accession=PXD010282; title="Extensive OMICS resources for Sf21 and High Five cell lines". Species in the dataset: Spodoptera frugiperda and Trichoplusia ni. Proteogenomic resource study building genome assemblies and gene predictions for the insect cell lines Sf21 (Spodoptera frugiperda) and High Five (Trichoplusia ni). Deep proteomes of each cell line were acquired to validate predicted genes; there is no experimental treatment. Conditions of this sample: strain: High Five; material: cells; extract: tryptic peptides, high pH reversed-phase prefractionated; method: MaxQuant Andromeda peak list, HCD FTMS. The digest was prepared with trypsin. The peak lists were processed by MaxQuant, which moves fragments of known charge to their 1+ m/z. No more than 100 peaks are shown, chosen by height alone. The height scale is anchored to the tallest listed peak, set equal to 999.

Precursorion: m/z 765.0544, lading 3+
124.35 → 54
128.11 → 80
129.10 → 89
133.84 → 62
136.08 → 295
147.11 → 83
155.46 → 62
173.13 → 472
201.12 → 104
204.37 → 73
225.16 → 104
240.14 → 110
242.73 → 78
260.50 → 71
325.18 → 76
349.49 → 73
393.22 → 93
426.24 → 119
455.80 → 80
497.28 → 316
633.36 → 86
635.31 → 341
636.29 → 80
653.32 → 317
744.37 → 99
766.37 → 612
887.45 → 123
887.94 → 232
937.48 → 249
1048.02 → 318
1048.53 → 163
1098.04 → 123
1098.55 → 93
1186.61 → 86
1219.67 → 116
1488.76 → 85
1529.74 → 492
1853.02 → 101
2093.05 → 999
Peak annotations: 147.11 (y1), 633.36 (y5), 1219.67 (y11), 744.37 (y13^2+), 887.45 (y16^2+), 2093.05 (y19), 201.12 (b2), 129.10 (y1-H2O), 240.14 (b3-H2O), 173.13 (a2), 136.08 (Y immonium)
Sequence: VTGYVSQAHMTDTGIVEQTKK
Est. probability: 0.90
Modifications: none
Formula: C98H161N27O34S
Precursor mass error: -0.3 ppm
Matched intensity: 36%
Cleavages seen: 6 of 20
Source protein: rRNA biogenesis protein RRP5 (LOC113504910, A0A7E5WR43)
Organism: Trichoplusia ni
Residues the ladder does not order: V1-T2, G3-V5, S6-A8, H9-M10, T11-V16, E17-K20